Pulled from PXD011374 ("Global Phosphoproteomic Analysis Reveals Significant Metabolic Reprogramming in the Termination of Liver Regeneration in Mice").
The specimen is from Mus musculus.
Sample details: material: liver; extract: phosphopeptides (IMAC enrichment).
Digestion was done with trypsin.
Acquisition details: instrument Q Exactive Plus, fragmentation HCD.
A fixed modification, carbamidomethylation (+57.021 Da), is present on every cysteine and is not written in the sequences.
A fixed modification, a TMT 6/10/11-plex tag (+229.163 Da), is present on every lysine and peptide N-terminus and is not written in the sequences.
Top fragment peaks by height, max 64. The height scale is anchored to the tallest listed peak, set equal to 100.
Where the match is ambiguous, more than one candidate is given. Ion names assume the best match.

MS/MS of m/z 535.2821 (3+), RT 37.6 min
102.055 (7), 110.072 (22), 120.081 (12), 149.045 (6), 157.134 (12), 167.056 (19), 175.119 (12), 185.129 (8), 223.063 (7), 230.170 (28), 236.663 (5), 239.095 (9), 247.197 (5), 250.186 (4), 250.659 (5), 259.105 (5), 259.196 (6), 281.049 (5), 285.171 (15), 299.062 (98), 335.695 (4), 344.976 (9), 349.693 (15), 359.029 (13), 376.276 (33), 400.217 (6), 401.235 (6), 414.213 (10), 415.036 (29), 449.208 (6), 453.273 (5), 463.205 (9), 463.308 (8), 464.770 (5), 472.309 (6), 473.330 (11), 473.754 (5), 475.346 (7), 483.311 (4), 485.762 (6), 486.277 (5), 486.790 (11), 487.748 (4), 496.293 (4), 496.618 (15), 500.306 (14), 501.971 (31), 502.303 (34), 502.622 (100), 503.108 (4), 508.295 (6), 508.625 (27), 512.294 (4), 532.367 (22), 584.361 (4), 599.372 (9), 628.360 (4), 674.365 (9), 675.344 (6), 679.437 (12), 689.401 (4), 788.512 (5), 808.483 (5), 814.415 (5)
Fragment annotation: 376.28 is y1 +K; 475.35 is y2 +V; 532.37 is y3 +G; 679.44 is y4 +F; 808.48 is y5 +E; 250.66 is b2(2+) +RN; 463.21 is b5(2+) +S[Phospho]EE; 285.17 is b3-98(2+); 349.69 is b4-98(2+); 414.21 is b5-98(2+); 487.75 is b6-98(2+); 502.62 is p-98(3+); 102.06 is Imm-E; 120.08 is Imm-F; 230.17 is whole tag
Rank 1: RNS[Phospho]EEFGVK
Estimated confidence: firm, 99%
Modified residues: phosphorylation on S3; Molecular formula: C61[13C]8H113N16[15N]2O23P; Share of listed intensity explained: 34%; Bonds covered: 6 of 8; From protein: Tight junction protein ZO-3 (Tjp3, Q9QXY1); Neutral mass: 1602.824 Da